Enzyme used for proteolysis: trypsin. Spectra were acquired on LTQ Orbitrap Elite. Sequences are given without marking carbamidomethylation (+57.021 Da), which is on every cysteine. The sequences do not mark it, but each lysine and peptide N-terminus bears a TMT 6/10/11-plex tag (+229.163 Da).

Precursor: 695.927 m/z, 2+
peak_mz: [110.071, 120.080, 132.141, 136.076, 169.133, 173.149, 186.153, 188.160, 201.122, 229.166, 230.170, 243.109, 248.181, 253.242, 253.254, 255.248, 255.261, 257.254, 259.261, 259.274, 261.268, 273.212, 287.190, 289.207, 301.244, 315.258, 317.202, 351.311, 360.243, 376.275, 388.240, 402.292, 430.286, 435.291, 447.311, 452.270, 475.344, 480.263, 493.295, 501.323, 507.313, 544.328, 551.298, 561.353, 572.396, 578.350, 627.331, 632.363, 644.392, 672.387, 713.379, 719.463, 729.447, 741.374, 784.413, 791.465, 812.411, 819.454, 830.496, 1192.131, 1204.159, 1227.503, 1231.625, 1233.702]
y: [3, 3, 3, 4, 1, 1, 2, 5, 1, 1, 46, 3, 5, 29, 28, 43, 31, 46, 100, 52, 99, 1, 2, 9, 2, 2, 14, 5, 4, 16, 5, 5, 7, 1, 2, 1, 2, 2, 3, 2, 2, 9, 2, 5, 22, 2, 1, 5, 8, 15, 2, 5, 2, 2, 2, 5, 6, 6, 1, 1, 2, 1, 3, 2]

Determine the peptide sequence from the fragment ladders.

Precursor m/z = 695.927, charge = 2+, neutral mass = 1389.839 Da.

Stepping through the y ions from the C-terminus, beginning from water plus a proton (19.018):
y1 376.275: +357.257 = K(+229.16)
y2 475.344: +99.069 = V
y3 572.396: +97.052 = P
y4 719.463: +147.067 = F
From the end of the y ladder to the whole peptide (MH+): 671.38 = a gap, left open

Starting from a proton (1.007), the b series reads from the N-terminus:
b1 317.202: +316.195 = S with the terminal +229.16
b2 430.286: +113.084 = L/I
b3 544.328: +114.042 = N
b4 672.387: +128.059 = Q
b5 819.454: +147.067 = F
Gap from the last b ion to MH+ - H2O: 553.38 = a gap, left open

SINQFPVK is the matched peptide, and its calculated mass is 1389.839 Da. Telling L from I takes more than these masses.

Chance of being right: 99%
Peak labels:
376.275  y1
475.344  y2
572.396  y3
719.463  y4
317.202  b1
430.286  b2
544.328  b3
672.387  b4
819.454  b5
830.496  y5-NH3
289.207  a1
402.292  a2
644.392  a4
791.465  a5
120.080  F immonium
230.170  whole tag